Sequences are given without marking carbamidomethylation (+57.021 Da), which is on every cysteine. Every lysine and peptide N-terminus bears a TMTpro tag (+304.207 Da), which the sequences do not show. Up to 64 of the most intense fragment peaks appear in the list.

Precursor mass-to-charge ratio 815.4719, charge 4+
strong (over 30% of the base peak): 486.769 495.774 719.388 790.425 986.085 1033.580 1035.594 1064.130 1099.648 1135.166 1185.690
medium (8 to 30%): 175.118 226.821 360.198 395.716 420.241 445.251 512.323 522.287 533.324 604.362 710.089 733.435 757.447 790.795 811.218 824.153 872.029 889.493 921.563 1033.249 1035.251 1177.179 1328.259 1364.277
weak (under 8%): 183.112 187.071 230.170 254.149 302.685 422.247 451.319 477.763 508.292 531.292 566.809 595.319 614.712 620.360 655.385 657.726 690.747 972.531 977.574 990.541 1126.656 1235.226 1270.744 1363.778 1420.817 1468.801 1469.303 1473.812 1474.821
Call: DIADAVTAAGVEVAKSEVRLPNGVLR
ID confidence: 0.99
Next best: none in contention
Modifications: only the fixed ones
Formula: C130[13C]14H246N36[15N]4O44
Error: -0.2 ppm
Bonds covered: 17 of 25
Fragment annotation: 175.12 -> y(1) | 655.39 -> y(6) | 512.32 -> y(9) 2+ | 620.36 -> y(11) 2+ | 872.03 -> y(13) 2+ | 921.56 -> y(14) 2+ | 614.71 -> y(14) 3+ | 986.09 -> y(15) 2+ | 657.73 -> y(15) 3+ | 690.75 -> y(16) 3+ | 1064.13 -> y(17) 2+ | 1099.65 -> y(18) 2+ | 733.44 -> y(18) 3+ | 1135.17 -> y(19) 2+ | 1185.69 -> y(20) 2+ | 790.80 -> y(20) 3+ | 1235.23 -> y(21) 2+ | 1270.74 -> y(22) 2+ | 1328.26 -> y(23) 2+ | 1363.78 -> y(24) 2+ | 420.24 -> b(1) | 533.32 -> b(2) | 604.36 -> b(3) | 719.39 -> b(4) | 790.43 -> b(5) | 889.49 -> b(6) | 990.54 -> b(7) | 977.57 -> y(15)-NH3 2+ | 1126.66 -> y(19)-NH3 2+ | 1177.18 -> y(20)-NH3 2+ | 972.53 -> b(7)-H2O | 811.22 -> p-NH3 4+ | 187.07 -> internal AD | 1364.28 -> y(24) 2+ 13C

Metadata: The proteins were cleaved with trypsin. Instrument of acquisition: Orbitrap Fusion Lumos.